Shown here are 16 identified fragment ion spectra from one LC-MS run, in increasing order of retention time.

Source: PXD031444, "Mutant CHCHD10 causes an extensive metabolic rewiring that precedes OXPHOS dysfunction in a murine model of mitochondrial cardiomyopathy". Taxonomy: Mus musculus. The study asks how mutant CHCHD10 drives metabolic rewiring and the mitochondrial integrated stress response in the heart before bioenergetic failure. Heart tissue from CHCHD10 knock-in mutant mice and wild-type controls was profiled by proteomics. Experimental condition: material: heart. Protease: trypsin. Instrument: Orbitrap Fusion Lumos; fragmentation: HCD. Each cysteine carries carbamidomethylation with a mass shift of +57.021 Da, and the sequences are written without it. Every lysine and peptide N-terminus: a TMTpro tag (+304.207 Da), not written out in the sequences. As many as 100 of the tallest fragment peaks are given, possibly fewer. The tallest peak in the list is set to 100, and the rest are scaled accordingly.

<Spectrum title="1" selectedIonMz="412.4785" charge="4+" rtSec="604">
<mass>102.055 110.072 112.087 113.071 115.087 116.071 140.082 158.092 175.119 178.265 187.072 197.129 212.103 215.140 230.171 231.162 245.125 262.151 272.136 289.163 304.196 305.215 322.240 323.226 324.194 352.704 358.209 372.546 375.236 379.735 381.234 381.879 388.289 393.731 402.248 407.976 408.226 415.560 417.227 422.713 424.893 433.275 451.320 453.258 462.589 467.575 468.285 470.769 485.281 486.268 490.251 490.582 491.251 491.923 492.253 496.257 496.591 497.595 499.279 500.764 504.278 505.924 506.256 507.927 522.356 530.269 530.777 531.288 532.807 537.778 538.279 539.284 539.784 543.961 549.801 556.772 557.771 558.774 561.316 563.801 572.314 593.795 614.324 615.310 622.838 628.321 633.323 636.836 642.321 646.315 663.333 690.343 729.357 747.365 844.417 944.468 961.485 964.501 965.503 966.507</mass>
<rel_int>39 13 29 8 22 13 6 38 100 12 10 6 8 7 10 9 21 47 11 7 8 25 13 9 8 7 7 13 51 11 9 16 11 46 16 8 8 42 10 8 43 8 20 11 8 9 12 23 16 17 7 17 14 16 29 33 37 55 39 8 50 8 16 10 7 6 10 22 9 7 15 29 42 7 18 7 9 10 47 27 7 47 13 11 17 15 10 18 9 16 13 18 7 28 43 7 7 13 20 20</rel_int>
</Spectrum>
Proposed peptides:
#1 RGERPGGEELSR, probability 99%
Ion assignments: 102.055: imm(E), 112.087: imm(R-NH3), 158.092: y1-NH3, 175.119: y1, 187.072: internal-GE, 212.103: internal-PGG, 231.162: b1 2+, 245.125: y2-NH3, 262.151: y2, 305.215: intact tag, 324.194: b3 2+, 358.209: y3-NH3, 375.236: y3, 381.879: b8 3+, 393.731: b4-NH3 2+, 402.248: b4 2+, 407.976: prec-H2O 4+, 408.226: prec-NH3 4+, 422.713: y8 2+, 424.893: b9 3+, 462.589: b10 3+, 470.769: b6-NH3 2+, 486.268: y4-H2O, 492.253: y9-NH3 2+, 499.279: b7-NH3 2+, 500.764: y9 2+, 504.278: y4, 556.772: y10-NH3 2+, 563.801: b8-NH3 2+, 572.314: b8 2+, 593.795: y11 2+, 615.310: y5-H2O, 628.321: b9-NH3 2+, 633.323: y5, 636.836: b9 2+, 690.343: y6, 729.357: y7-H2O, 747.365: y7, 844.417: y8

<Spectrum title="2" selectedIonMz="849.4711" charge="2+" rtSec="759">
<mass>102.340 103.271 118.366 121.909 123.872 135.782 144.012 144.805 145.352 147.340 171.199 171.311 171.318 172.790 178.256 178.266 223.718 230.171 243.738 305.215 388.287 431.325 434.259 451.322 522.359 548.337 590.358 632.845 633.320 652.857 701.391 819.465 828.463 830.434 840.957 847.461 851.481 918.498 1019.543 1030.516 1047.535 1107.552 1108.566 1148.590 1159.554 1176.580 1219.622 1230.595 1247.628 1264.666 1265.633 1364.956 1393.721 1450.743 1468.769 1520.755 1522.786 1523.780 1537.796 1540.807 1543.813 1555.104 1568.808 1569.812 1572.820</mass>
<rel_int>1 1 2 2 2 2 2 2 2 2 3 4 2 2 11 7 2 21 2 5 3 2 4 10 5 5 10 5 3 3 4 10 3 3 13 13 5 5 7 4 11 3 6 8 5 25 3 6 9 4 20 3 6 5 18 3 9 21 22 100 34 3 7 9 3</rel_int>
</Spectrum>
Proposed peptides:
#1 ERQEAEEAK, probability 99%
Ion assignments: 305.215: intact tag, 434.259: b1, 451.322: y1, 522.359: y2, 590.358: b2, 632.845: y8 2+, 701.391: b3-NH3, 819.465: a4, 830.434: b4-NH3, 840.957: prec-NH3 2+, 847.461: b4, 851.481: y5, 918.498: b5, 1019.543: a6, 1030.516: b6-NH3, 1047.535: b6, 1108.566: y7, 1148.590: a7, 1159.554: b7-NH3, 1176.580: b7, 1219.622: a8, 1230.595: b8-NH3, 1247.628: b8, 1264.666: y8

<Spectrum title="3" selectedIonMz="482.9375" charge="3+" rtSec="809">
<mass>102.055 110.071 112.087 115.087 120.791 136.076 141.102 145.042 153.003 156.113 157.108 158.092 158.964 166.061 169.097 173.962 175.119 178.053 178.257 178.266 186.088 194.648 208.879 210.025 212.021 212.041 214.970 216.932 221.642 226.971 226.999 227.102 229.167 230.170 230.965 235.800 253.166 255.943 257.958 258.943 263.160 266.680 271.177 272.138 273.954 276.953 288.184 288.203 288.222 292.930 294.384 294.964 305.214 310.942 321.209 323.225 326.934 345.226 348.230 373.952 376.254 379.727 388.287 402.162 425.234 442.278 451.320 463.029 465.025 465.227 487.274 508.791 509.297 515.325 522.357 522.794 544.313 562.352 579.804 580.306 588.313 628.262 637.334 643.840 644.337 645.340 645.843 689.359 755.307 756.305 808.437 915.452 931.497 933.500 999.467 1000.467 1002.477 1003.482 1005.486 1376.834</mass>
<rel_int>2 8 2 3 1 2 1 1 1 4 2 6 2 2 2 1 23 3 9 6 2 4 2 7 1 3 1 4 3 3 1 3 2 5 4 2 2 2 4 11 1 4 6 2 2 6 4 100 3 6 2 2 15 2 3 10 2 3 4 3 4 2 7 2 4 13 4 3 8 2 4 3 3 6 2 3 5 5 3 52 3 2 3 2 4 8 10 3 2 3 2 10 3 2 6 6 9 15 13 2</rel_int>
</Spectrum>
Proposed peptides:
#1 ARPETNADLR, probability 99%
Ion assignments: 102.055: imm(E), 112.087: imm(R-NH3), 157.108: y1-H2O, 158.092: y1-NH3, 175.119: y1, 266.680: b2 2+, 271.177: y2-NH3, 288.203: y2, 305.214: intact tag, 376.254: b1, 379.727: b4 2+, 402.162: internal-TNAD, 487.274: b6 2+, 515.325: b2-NH3, 522.794: b7 2+, 580.306: b8 2+, 588.313: y5, 628.262: internal-PETNAD, 689.359: y6, 915.452: y8

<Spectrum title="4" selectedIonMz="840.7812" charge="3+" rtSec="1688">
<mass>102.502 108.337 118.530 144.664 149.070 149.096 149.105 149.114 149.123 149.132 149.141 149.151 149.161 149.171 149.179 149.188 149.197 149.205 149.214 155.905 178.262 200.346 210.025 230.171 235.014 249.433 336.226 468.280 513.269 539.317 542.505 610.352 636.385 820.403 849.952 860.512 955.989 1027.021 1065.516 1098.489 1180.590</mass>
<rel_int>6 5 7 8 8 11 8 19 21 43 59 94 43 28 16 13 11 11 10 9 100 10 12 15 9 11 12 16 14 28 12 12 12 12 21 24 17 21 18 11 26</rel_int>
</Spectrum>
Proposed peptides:
#1 YAAPDKNSSSSTIGSPSSR, probability 90%
Ion assignments: 468.280: b1, 539.317: b2, 610.352: b3, 849.952: y14 2+, 955.989: y16 2+, 1027.021: y18 2+, 1065.516: y11

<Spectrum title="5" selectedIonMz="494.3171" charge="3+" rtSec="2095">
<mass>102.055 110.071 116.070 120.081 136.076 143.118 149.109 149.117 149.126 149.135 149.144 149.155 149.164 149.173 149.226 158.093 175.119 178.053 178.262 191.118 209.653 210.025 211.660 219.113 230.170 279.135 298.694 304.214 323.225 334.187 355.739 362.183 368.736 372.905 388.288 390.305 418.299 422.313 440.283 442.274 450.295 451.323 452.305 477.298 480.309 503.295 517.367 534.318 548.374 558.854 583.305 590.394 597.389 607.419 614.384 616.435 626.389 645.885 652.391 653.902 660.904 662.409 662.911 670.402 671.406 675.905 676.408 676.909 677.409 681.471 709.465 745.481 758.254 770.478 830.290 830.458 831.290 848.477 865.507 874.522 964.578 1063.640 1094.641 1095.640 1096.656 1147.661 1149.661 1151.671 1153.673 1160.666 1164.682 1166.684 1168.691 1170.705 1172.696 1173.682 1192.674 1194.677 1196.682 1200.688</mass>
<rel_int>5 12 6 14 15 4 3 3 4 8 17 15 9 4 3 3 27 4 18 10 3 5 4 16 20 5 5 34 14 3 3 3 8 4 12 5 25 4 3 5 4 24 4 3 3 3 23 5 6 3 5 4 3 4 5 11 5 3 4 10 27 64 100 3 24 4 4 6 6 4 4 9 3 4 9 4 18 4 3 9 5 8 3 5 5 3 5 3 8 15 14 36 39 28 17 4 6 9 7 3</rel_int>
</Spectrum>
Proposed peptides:
#1 LVVEEKR, probability 99%
Ion assignments: 102.055: imm(E), 158.093: y1-NH3, 175.119: y1, 304.214: y2 2+, 368.736: y3 2+, 390.305: a1, 418.299: b1, 517.367: b2, 590.394: y2-NH3, 607.419: y2, 616.435: b3, 745.481: b4, 848.477: y4-NH3, 865.507: y4, 874.522: b5, 964.578: y5, 1063.640: y6

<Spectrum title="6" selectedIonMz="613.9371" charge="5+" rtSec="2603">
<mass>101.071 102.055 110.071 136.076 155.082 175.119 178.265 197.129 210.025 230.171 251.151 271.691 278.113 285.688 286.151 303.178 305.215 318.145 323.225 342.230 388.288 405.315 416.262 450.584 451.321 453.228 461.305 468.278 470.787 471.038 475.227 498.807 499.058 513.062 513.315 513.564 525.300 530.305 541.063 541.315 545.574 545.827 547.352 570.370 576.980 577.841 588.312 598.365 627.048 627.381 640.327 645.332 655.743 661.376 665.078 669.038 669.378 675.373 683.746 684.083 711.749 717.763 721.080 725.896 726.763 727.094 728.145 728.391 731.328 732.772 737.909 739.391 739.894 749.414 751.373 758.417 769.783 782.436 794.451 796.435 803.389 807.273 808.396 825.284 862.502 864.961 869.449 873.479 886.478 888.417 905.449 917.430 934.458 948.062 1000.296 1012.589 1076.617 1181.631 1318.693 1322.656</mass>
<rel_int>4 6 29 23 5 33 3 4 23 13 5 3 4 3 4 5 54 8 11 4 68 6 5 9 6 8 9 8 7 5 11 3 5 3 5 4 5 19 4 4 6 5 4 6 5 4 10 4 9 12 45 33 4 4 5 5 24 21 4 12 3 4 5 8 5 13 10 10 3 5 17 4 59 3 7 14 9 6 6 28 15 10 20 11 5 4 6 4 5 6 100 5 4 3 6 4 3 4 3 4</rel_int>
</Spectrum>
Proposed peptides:
#1 YGDYNKEIHKPGYLANDR, probability 99%
Ion assignments: 102.055: imm(E), 110.071: imm(H), 136.076: imm(Y), 155.082: internal-PG, 175.119: y1, 251.151: internal-IH, 278.113: internal-YN, 305.215: intact tag, 318.145: internal-PGY, 453.228: y8 2+, 468.278: b1, 475.227: y4, 525.300: b2, 547.352: internal-NK, 570.370: internal-HK, 576.980: b9 3+, 588.312: y5, 640.327: b3, 669.378: y9 2+, 675.373: b6 2+, 721.080: b10 3+, 737.909: y10 2+, 739.894: b7 2+, 751.373: y6, 794.451: y11 2+, 796.435: b8 2+, 803.389: b4, 808.396: y7, 864.961: b9 2+, 888.417: y8-NH3, 905.449: y8, 917.430: b5

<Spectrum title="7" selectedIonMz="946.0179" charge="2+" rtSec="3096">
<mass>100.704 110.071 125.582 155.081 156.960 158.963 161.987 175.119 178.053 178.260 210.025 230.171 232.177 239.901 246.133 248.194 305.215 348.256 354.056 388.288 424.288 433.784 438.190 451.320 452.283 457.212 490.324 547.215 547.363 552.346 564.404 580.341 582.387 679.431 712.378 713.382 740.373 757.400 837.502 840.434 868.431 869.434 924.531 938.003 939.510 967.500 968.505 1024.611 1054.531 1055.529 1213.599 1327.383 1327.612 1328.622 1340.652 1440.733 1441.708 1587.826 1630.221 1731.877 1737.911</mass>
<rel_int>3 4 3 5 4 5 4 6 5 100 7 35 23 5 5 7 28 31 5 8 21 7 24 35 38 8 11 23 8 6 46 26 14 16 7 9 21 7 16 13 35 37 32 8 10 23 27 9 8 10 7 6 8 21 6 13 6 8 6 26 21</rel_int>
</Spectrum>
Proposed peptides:
#1 FQCQVSGTDLK, probability 99%
Ion assignments: 305.215: intact tag, 424.288: a1, 451.320: y1, 452.283: b1, 552.346: a2, 564.404: y2, 580.341: b2, 679.431: y3, 712.378: a3, 740.373: b3, 837.502: y5, 840.434: a4, 868.431: b4, 869.434: b4 M+1, 924.531: y6, 939.510: a5, 967.500: b5, 968.505: b5 M+1, 1054.531: b6, 1055.529: b6 M+1

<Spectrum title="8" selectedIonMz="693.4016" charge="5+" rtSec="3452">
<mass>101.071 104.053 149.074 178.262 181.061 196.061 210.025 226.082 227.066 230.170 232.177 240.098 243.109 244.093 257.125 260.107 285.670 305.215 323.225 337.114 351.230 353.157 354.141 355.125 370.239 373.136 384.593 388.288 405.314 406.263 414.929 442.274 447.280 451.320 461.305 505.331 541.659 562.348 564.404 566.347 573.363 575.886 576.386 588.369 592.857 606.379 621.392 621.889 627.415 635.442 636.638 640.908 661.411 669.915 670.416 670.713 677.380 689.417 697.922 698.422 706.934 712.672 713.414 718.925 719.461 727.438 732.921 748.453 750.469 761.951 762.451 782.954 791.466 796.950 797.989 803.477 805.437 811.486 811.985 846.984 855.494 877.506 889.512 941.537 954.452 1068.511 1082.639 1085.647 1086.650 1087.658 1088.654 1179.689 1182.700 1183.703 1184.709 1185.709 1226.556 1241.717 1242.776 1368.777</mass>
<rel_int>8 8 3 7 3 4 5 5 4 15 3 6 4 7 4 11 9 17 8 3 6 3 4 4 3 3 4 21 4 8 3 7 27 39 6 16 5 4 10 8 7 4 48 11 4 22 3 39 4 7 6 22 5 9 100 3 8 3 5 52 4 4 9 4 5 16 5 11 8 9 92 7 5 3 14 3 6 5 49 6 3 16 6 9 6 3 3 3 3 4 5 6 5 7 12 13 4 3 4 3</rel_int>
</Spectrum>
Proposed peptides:
#1 TVTIKEDQVMQQNPPKFDK, probability 99%
Ion assignments: 101.071: imm(Q), 104.053: imm(M), 243.109: internal-QN, 244.093: internal-DQ, 257.125: internal-QQ, 260.107: internal-MQ, 305.215: intact tag, 355.125: internal-EDQ-H2O, 373.136: internal-EDQ, 406.263: b1, 414.929: y5 3+, 447.280: y6 3+, 451.320: y1, 505.331: b2, 566.347: y2, 573.363: y4 2+, 576.386: b5 2+, 588.369: b3-H2O, 606.379: b3, 621.889: y5 2+, 627.415: internal-PPK, 640.908: b6 2+, 661.411: y6-H2O 2+, 670.416: y6 2+, 677.380: internal-KED, 689.417: b7-H2O 2+, 698.422: b7 2+, 713.414: y3, 718.925: y7-NH3 2+, 719.461: b4, 727.438: y7 2+, 762.451: b8 2+, 782.954: y8-NH3 2+, 791.466: y8 2+, 803.477: b9-NH3 2+, 805.437: internal-KEDQ, 811.985: b9 2+, 846.984: y9-NH3 2+, 855.494: y9 2+, 877.506: b10 2+, 889.512: internal-PPKFD, 941.537: b11 2+, 1242.776: y5

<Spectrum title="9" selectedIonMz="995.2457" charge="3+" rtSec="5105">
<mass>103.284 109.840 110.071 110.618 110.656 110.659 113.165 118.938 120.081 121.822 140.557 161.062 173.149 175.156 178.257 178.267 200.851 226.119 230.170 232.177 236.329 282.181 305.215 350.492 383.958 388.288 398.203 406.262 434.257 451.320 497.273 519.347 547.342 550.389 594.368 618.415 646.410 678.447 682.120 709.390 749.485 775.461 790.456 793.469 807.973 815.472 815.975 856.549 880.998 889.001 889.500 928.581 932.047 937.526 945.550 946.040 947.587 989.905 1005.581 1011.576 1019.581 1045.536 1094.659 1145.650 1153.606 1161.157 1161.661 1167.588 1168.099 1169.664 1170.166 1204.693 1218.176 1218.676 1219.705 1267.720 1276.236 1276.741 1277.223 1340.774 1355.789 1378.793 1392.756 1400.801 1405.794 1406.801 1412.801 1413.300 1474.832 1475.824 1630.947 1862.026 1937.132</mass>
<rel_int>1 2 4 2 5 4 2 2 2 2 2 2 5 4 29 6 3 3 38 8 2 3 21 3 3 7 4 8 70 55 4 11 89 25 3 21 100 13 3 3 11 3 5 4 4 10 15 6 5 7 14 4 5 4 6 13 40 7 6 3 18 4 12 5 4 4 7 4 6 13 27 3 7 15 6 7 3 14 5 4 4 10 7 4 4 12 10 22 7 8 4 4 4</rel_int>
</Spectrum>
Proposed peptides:
#1 ELVPIAAQLDREHLFPTAQVK, probability 99%
Ion assignments: 110.071: imm(H), 120.081: imm(F), 282.181: internal-PIA, 305.215: intact tag, 398.203: internal-PTAQ, 406.262: a1, 434.257: b1, 451.320: y1, 497.273: internal-PTAQV, 519.347: a2, 547.342: b2, 550.389: y2, 618.415: a3, 646.410: b3, 678.447: y3, 749.485: y4, 815.472: y11 2+, 815.975: y11 2+ M+1, 856.549: b5, 889.001: b13 2+, 889.500: b13 2+ M+1, 945.550: b14 2+, 947.587: y6, 1094.659: y7, 1161.157: y18-NH3 2+, 1161.661: y18-NH3 2+ M+1, 1169.664: y18 2+, 1170.166: y18 2+ M+1

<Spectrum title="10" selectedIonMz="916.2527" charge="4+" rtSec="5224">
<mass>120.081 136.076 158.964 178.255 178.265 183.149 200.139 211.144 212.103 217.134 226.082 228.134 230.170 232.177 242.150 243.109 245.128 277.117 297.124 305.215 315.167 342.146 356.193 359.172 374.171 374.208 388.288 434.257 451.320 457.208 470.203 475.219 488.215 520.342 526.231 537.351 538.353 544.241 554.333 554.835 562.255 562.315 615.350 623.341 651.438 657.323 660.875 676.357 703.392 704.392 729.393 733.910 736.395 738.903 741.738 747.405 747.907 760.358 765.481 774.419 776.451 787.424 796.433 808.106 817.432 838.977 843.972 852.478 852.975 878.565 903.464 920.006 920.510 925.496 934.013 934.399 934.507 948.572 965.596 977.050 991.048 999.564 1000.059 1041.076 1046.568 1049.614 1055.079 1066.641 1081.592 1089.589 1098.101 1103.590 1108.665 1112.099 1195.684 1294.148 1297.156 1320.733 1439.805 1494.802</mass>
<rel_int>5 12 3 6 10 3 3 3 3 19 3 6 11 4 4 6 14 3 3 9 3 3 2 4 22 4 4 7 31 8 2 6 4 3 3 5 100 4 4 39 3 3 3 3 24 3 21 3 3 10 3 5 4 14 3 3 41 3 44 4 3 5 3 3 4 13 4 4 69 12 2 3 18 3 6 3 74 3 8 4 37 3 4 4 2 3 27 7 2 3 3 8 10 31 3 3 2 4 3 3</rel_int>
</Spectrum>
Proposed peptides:
#1 EQNKPDSSPLYIQNPFETSLNISK, probability 99%
Ion assignments: 120.081: imm(F), 136.076: imm(Y), 183.149: internal-PL-CO, 200.139: internal-LN-CO, 211.144: internal-PL, 212.103: internal-NP, 217.134: internal-PF-CO, 228.134: internal-LN, 242.150: internal-IQ, 243.109: internal-QN, 245.128: internal-PF, 277.117: internal-FE, 305.215: intact tag, 315.167: internal-SLN, 356.193: internal-IQN, 359.172: internal-NPF, 374.171: internal-PFE, 374.208: internal-PLY, 434.257: b1, 451.320: y1, 475.219: internal-PFET, 488.215: internal-NPFE, 520.342: y2-H2O, 538.353: y2, 554.835: b4 2+, 562.255: internal-PFETS, 562.315: b2, 615.350: internal-PLYIQ, 651.438: y3, 660.875: b6 2+, 676.357: b3, 704.392: b7 2+, 729.393: internal-PLYIQN, 738.903: b8-H2O 2+, 747.907: b8 2+, 765.481: y4, 787.424: b9-H2O 2+, 796.433: b9 2+, 843.972: b10-H2O 2+, 852.975: b10 2+, 878.565: y5, 925.496: b11-H2O 2+, 934.507: b11 2+, 948.572: y6-NH3, 965.596: y6, 991.048: b12 2+, 1046.568: b13-NH3 2+, 1049.614: y7-NH3, 1055.079: b13 2+, 1066.641: y7, 1103.590: b14-NH3 2+, 1108.665: b4, 1112.099: b14 2+, 1195.684: y8, 1320.733: b6, 1439.805: y10, 1494.802: b8

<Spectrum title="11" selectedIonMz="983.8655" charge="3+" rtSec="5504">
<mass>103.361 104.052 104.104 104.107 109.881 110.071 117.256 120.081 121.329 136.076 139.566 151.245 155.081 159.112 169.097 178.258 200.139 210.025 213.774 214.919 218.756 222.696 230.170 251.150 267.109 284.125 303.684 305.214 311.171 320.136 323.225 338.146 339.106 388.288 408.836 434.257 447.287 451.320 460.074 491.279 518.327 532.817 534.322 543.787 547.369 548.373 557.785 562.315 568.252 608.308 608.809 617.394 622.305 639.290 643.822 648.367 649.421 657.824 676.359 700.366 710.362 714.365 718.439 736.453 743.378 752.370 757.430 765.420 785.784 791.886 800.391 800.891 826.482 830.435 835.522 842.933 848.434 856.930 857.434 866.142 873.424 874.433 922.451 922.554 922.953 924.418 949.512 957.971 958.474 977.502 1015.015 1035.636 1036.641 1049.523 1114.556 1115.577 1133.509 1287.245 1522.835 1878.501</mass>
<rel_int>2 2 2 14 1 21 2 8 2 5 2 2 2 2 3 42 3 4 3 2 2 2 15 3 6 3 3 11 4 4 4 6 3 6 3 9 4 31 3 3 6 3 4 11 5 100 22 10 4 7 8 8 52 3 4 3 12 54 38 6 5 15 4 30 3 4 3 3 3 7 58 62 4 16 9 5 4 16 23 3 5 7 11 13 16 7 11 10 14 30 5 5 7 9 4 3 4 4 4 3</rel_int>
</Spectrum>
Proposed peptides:
#1 EGANPGFHEAIGDIMALSVSTPK, probability 99%
Ion assignments: 104.052: imm(M), 110.071: imm(H), 120.081: imm(F), 155.081: internal-PG, 267.109: internal-HE, 305.214: intact tag, 320.136: internal-HEA-H2O, 338.146: internal-HEA, 434.257: b1, 451.320: y1, 491.279: b2, 518.327: y7 2+, 534.322: a3, 548.373: y2, 557.785: b8 2+, 562.315: b3, 568.252: internal-PGFHE, 622.305: b9 2+, 639.290: internal-PGFHEA, 648.367: a4, 649.421: y3, 657.824: b10 2+, 676.359: b4, 714.365: b11 2+, 718.439: y4-H2O, 736.453: y4, 800.391: b13 2+, 800.891: b13 2+ M+1, 830.435: b6, 835.522: y5, 856.930: b14 2+, 857.434: b14 2+ M+1, 922.451: b15 2+, 922.554: y6, 922.953: b15 2+ M+1, 949.512: a7, 957.971: b16 2+, 958.474: b16 2+ M+1, 977.502: b7, 1035.636: y7, 1036.641: y7 M+1, 1049.523: b18-NH3 2+, 1114.556: b8, 1522.835: y12

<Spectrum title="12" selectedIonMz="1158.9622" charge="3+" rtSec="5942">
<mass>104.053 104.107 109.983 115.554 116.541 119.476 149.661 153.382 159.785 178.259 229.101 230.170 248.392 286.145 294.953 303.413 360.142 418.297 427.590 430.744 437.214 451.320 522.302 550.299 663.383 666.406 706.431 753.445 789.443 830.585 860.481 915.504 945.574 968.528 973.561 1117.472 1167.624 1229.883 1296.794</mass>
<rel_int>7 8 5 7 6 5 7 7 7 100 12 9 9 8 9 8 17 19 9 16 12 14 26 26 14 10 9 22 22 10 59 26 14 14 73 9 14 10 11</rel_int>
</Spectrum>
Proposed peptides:
#1 IQENALPMMLAEPPQNLIAQSQSGTGK, probability 90%
Ion assignments: 104.053: imm(M), 229.101: internal-PM, 360.142: internal-PMM, 418.297: b1, 437.214: internal-PPQN, 451.320: y1, 550.299: internal-PPQNL, 663.383: internal-PPQNLI, 666.406: y4, 753.445: y5, 789.443: b4, 860.481: b5, 915.504: y15 2+, 968.528: y7, 973.561: b6, 1167.624: y9

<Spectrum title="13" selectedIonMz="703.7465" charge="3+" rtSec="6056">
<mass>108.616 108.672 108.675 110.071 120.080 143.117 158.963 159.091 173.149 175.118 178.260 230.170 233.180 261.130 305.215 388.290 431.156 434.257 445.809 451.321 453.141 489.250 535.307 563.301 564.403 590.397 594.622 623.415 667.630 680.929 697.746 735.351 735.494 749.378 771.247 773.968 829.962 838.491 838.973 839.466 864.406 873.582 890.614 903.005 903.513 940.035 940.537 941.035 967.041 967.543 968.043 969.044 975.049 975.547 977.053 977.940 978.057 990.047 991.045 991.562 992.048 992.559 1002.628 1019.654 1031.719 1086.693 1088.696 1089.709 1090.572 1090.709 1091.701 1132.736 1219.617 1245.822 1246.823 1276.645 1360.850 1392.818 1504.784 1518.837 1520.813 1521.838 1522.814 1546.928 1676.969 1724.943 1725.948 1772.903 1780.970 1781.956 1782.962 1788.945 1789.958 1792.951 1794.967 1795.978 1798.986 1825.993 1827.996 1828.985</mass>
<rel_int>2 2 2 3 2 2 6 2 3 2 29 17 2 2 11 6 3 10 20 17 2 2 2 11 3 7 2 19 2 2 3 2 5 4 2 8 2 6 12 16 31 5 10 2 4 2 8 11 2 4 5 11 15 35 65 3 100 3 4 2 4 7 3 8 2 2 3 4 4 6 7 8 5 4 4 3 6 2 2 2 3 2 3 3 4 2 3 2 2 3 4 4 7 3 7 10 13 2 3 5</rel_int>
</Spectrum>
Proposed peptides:
#1 EEWDIIEGLIRK, probability 99%
Ion assignments: 159.091: imm(W), 305.215: intact tag, 431.156: internal-EWD, 434.257: b1, 445.809: y5 2+, 451.321: y1, 535.307: a2, 563.301: b2, 590.397: y2-NH3, 623.415: y8 2+, 680.929: y9 2+, 697.746: prec-H2O 3+, 749.378: b3, 773.968: y10 2+, 829.962: b11 2+, 838.491: y11 2+, 864.406: b4, 873.582: y5-NH3, 890.614: y5, 1002.628: y6-NH3, 1019.654: y6, 1090.572: b6, 1132.736: y7, 1219.617: b7, 1245.822: y8, 1246.823: y8 M+1, 1276.645: b8, 1360.850: y9, 1546.928: y10

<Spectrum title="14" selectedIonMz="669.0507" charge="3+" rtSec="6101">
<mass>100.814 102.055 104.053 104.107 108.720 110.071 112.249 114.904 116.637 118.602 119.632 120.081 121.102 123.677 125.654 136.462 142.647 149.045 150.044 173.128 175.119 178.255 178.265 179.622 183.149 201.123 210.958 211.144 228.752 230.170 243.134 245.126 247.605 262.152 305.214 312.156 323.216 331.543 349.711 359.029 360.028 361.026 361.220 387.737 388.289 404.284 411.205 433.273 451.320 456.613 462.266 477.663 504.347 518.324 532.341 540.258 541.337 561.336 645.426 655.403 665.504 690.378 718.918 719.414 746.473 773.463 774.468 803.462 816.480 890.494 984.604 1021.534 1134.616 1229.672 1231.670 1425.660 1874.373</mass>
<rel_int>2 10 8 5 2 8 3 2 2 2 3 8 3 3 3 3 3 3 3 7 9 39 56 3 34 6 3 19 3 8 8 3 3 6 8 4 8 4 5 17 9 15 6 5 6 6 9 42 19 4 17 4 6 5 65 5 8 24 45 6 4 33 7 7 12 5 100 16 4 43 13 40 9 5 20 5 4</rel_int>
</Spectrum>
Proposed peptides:
#1 QVLEPLMSLEVTVSR, probability 99%
Ion assignments: 102.055: imm(E), 104.053: imm(M), 173.128: internal-SL-CO, 175.119: y1, 183.149: internal-PL-CO, 201.123: internal-SL, 211.144: internal-PL, 243.134: internal-LE, 245.126: y2-NH3, 262.152: y2, 305.214: intact tag, 361.220: y3, 433.273: b1, 462.266: y4, 504.347: a2, 532.341: b2, 561.336: y5, 645.426: b3, 690.378: y6, 746.473: a4, 774.468: b4, 803.462: y7, 890.494: y8, 984.604: b6, 1021.534: y9, 1134.616: y10, 1231.670: y11

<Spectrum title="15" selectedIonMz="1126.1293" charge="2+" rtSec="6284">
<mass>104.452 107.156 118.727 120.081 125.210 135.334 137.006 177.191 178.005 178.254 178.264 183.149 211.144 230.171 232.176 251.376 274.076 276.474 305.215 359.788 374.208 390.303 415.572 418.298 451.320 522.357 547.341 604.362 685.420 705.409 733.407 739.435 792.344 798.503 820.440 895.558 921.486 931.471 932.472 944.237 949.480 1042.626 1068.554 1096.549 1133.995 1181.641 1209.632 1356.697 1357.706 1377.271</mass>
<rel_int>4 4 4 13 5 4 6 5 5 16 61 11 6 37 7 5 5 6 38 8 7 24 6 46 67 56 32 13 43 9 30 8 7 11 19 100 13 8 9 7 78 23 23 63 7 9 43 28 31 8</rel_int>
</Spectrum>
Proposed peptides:
#1 LEGESEFLFPLYAK, probability 99%
Ion assignments: 120.081: imm(F), 183.149: internal-PL-CO, 211.144: internal-PL, 305.215: intact tag, 374.208: internal-PLY, 390.303: a1, 418.298: b1, 451.320: y1, 522.357: y2, 547.341: b2, 604.362: b3, 685.420: y3, 705.409: a4, 733.407: b4, 798.503: y4, 820.440: b5, 895.558: y5, 921.486: a6, 931.471: b6-H2O, 932.472: b6-H2O M+1, 949.480: b6, 1042.626: y6, 1068.554: a7, 1096.549: b7, 1181.641: a8, 1209.632: b8, 1356.697: b9, 1357.706: b9 M+1

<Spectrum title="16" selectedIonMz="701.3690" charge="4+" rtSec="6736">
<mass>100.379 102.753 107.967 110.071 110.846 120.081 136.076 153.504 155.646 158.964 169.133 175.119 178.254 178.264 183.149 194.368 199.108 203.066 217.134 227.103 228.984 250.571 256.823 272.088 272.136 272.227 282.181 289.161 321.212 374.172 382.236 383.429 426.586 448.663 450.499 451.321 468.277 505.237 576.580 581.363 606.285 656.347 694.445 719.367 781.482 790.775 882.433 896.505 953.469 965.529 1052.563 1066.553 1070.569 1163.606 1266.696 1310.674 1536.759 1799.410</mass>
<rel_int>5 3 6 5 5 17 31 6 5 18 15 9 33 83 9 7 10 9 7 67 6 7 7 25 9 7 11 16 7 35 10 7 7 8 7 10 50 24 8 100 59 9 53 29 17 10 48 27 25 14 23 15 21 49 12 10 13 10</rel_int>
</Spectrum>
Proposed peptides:
#1 YILSDSSPVPEFPLAYLTSENR, probability 99%
Ion assignments: 120.081: imm(F), 136.076: imm(Y), 175.119: y1, 199.108: internal-PE-CO, 203.066: internal-SD, 227.103: internal-PE, 272.136: y2-NH3, 282.181: internal-PLA, 289.161: y2, 374.172: internal-PEF, 468.277: b1, 505.237: y4, 581.363: b2, 606.285: y5, 694.445: b3, 719.367: y6, 781.482: b4, 882.433: y7, 896.505: b5, 953.469: y8, 965.529: b6-H2O, 1052.563: b7-H2O, 1066.553: y9, 1070.569: b7, 1163.606: y10, 1266.696: b9, 1310.674: y11, 1536.759: y13